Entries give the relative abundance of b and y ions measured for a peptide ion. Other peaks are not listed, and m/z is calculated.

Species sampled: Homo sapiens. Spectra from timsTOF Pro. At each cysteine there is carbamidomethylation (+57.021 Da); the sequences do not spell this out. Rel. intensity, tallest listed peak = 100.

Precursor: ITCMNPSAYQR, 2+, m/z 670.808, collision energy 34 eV
* (215.139,100) b2
* (375.170,33) b3
* (466.241,47) y3
* (620.253,41) b5
* (624.310,30) y5
* (717.306,55) b6
* (721.363,54) y6
* (835.406,17) y7
* (966.446,10) y8
* (1126.477,45) y9

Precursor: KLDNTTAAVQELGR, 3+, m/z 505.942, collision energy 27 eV
* (474.267,94) y4
* (572.304,48) b5
* (586.301,19) b11^2
* (602.326,61) y5
* (694.362,22) y13^2
* (701.394,100) y6
* (744.389,72) b7
* (772.431,70) y7
* (815.426,71) b8
* (843.468,56) y8
* (914.494,48) b9
* (944.516,50) y9

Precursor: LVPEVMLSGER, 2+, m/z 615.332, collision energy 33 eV
* (448.215,32) y4
* (561.299,55) y5
* (692.340,39) y6
* (791.408,100) y7
* (920.451,23) y8
* (1017.503,9) y9
* (1116.572,13) y10

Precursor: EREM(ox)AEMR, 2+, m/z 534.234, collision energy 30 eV
* (306.159,62) y2
* (415.194,100) b3
* (435.202,96) y3
* (506.239,20) y4
* (633.266,62) b5
* (653.275,35) y5
* (762.309,42) b6
* (782.317,37) y6

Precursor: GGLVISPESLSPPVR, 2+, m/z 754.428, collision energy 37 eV
* (228.134,100) b3
* (327.203,42) b4
* (440.287,24) b5
* (468.293,42) y4
* (527.319,42) b6
* (555.325,51) y5
* (668.409,32) y6
* (755.441,31) y7
* (840.446,31) b9
* (981.536,35) y9
* (1040.562,41) b11
* (1068.568,39) y10
* (1181.652,21) y11
* (1280.721,28) y12

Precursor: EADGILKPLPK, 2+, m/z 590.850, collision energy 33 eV
* (244.166,76) y2
* (357.250,25) y3
* (373.135,66) b4
* (454.302,77) y4
* (486.219,43) b5
* (582.397,30) y5
* (599.304,40) b6
* (695.481,100) y6
* (727.398,29) b7
* (808.565,19) y7
* (824.451,31) b8
* (865.587,26) y8
* (937.535,39) b9
* (980.614,20) y9

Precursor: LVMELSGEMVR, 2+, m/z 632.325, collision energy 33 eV
* (274.187,20) y2
* (405.228,24) y3
* (473.243,38) b4
* (534.270,10) y4
* (586.327,6) b5
* (591.292,39) y5
* (673.359,11) b6
* (678.324,100) y6
* (791.408,56) y7
* (920.451,58) y8
* (1051.491,30) y9
* (1089.532,14) b10
* (1150.559,17) y10

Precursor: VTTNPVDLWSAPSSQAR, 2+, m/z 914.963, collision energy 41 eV
* (416.214,73) b4
* (461.247,62) y4
* (513.267,51) b5
* (612.335,66) b6
* (645.331,80) y6
* (716.369,53) y7
* (727.362,70) b7
* (803.401,100) y8
* (840.446,43) b8
* (989.480,63) y9
* (1026.526,41) b9
* (1102.564,38) y10
* (1217.591,52) y11
* (1413.712,58) y13
* (1527.755,17) y14